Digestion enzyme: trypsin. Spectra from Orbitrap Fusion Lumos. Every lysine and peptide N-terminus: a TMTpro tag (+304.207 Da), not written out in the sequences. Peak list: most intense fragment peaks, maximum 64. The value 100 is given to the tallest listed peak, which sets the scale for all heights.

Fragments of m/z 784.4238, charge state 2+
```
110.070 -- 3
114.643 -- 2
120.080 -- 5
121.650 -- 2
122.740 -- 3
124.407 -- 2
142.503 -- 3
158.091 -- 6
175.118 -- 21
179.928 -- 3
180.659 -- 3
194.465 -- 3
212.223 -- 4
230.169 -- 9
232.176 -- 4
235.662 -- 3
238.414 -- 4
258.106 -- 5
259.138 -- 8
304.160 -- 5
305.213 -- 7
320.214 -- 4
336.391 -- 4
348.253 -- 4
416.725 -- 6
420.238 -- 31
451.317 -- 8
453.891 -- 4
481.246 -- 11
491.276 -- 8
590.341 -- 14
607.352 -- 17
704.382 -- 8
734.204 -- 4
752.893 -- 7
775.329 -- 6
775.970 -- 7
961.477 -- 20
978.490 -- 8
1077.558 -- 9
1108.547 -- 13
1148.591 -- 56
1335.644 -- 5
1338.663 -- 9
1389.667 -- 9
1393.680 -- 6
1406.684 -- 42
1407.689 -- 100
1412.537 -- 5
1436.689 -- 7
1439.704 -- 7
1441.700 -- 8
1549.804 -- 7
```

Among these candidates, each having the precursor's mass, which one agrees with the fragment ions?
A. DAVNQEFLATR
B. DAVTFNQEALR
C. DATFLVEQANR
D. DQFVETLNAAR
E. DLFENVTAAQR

A

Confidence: confident
Annotated peaks:
175.118 → y1+
607.352 → y5+
978.490 → y8+
1077.558 → y9+
1148.591 → y10+
420.238 → b1+
491.276 → b2+
590.341 → b3+
704.382 → b4+
961.477 → b6+
1108.547 → b7+
158.091 → y1-NH3+
259.138 → y2-NH3+
258.106 → int QE
120.080 → imm. F
305.213 → intact tag